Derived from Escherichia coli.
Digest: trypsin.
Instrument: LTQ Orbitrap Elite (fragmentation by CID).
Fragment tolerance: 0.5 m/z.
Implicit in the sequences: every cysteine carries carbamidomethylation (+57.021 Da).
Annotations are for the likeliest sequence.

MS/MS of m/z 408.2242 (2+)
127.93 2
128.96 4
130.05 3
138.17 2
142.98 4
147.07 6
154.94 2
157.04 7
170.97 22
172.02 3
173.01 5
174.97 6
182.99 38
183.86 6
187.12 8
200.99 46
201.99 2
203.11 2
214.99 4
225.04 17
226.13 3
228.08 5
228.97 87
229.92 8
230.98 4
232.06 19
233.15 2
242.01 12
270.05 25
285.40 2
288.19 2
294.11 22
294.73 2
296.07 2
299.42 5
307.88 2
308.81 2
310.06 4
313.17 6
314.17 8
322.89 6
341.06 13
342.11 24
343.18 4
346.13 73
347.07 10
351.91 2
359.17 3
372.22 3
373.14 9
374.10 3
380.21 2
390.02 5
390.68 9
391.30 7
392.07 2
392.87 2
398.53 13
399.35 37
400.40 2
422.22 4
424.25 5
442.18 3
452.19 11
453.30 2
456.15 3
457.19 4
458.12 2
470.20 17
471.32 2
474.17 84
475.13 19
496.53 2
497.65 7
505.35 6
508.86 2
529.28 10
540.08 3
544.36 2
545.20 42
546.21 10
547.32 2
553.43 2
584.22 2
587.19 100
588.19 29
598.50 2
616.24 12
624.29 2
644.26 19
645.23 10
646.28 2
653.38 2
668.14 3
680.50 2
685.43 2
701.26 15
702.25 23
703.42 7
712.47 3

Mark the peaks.
y(1) +R = 174.97, y(2) +G = 232.06, y(3) +N = 346.13, y(4) +Q = 474.17, y(5) +L = 587.19, y(5)^2+ = 294.11, y(6) +D = 702.25, b(2) +LD = 228.97, b(3) +L = 342.11, b(4) +Q = 470.20, y(1)-H2O = 157.04, y(2)-NH3 = 214.99, y(4)-NH3 = 457.19, b(4)-H2O = 452.19, a(2) = 200.99, a(3) = 314.17, precursor-H2O^2+ = 399.35, b(4)-H2O iso1 = 453.30, b(4) iso1 = 471.32, y(4) iso1 = 475.13, y(5) iso1 = 588.19, y(6) iso1 = 703.42

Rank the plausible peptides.
LDLQNGR
Match confidence: almost certain